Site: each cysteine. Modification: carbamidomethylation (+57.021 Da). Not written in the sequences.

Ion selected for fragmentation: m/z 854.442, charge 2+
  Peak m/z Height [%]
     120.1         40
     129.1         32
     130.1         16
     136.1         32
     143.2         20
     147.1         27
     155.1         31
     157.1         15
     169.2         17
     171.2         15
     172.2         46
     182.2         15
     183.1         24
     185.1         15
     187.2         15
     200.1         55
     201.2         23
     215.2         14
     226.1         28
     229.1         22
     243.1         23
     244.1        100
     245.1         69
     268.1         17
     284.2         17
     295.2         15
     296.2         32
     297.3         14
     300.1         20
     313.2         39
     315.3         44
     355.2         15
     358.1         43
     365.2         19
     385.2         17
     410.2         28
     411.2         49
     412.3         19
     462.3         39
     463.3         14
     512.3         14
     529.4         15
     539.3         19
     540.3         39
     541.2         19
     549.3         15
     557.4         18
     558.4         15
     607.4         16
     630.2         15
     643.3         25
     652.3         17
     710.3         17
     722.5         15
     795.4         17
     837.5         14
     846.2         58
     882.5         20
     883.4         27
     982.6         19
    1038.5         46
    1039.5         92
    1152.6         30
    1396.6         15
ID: QALDELGVCFLFAPK
Confidence: 99%
Molecular formula: C79H122N18O22S; Theoretical neutral mass: 1706.8702 Da; Explained intensity: 49%; Backbone bonds with an ion: 9 of 14; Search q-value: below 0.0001; Residues whose order the peaks leave open: Q1-A2, D4-L6, G7-V8, F10-L11
What each peak is:
147.1 y1
244.1 y2
315.3 y3
462.3 y4
722.5 y6
882.5 y7
1038.5 y9
200.1 b2
313.2 b3
129.1 y1-H2O
226.1 y2-H2O
182.2 b2-H2O
183.1 b2-NH3
295.2 b3-H2O
296.2 b3-NH3
410.2 b4-H2O
411.2 b4-NH3
539.3 b5-H2O
540.3 b5-NH3
652.3 b6-H2O
710.3 b7-NH3
172.2 a2
529.4 a5
557.4 b5 or y5-H2O
120.1 immonium F
412.3 b4-NH3 13C
463.3 y4 13C

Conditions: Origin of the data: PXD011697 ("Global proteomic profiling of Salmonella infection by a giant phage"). Sample details: organism: Salmonella enterica serovar Typhimurium; material: cells; medium: M9CA medium with glucose. Digestion protease: trypsin. Instrument | Orbitrap Fusion Lumos. Expect fragment mass errors of up to 0.5 m/z.